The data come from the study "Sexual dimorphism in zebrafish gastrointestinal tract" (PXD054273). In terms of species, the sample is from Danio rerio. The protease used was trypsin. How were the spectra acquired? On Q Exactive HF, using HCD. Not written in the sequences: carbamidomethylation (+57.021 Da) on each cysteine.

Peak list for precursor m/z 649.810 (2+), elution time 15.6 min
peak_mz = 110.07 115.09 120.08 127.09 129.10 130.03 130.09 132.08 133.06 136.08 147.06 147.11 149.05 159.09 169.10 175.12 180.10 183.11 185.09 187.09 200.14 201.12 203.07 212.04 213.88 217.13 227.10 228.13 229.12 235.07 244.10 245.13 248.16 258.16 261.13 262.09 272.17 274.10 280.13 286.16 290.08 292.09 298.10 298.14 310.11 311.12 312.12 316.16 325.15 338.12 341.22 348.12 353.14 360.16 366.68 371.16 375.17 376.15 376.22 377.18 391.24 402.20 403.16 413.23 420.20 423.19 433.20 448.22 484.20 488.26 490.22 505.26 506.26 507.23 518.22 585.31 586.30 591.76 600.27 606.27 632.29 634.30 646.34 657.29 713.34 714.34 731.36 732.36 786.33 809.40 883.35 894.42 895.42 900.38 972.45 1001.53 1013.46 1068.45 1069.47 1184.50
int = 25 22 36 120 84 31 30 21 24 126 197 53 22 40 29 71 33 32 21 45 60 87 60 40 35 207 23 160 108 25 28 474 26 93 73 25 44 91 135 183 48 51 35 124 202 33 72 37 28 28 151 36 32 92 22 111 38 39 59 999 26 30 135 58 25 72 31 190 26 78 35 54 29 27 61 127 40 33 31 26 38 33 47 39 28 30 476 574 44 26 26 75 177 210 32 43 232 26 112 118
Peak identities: 175.12 y1 +R, 413.23 y3 +HT, 657.29 y5 +ED, 786.33 y6 +E, 900.38 y7 +N, 1013.46 y8 +I, 507.23 y8^2, 600.27 y9^2 +W, 286.16 b2 +VW, 883.35 y7-NH3, 591.76 y9-NH3^2, 258.16 a2, 110.07 H immonium, 159.09 W immonium
Best match: VWINEEDHTR [strong, 90%]
Chemical formula: C56H83N17O19
Share of listed intensity explained: 13%
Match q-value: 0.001
Species: Danio rerio
Precursor neutral mass: 1297.605 Da
Cleavage: one end was not made by the enzyme
Residues the ladder does not order: E6-D7, H8-T9